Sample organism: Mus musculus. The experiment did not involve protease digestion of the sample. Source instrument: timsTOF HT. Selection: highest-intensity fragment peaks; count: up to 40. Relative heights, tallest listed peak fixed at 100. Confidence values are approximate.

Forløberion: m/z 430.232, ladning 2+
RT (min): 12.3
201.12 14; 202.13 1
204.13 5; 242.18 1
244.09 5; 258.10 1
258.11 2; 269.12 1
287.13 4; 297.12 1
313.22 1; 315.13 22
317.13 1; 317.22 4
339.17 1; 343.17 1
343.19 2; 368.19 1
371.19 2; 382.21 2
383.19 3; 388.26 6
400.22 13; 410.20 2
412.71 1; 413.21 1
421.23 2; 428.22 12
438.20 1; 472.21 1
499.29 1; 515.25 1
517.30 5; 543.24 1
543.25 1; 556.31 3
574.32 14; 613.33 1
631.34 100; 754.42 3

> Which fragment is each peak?
  201.12 a2
  204.13 y2
  242.18 internal-IK
  244.09 internal-GGE
  258.11 internal-GEA
  313.22 internal-AIK
  315.13 internal-GGEA
  317.22 y3
  371.19 internal-GEAI
  388.26 y4
  421.23 p-H2O 2+
  472.21 b5
  499.29 y5-H2O
  515.25 a6
  517.30 y5
  543.24 b6
  556.31 y6-H2O
  574.32 y6
  613.33 y7-H2O
  631.34 y7

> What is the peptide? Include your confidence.
1) DLGGEAIKG, 0.99

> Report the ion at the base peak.
The ion at m/z 631.34 is y7, corresponding to the last 7 residues (GGEAIKG), charge 1+.

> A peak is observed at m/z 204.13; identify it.
The signal at m/z 204.13 corresponds to y2, namely the last 2 residues (KG), charge 1+.

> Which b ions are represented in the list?
b5 and b6.

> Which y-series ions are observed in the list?
y2, y3, y4, y5, y6 and y7.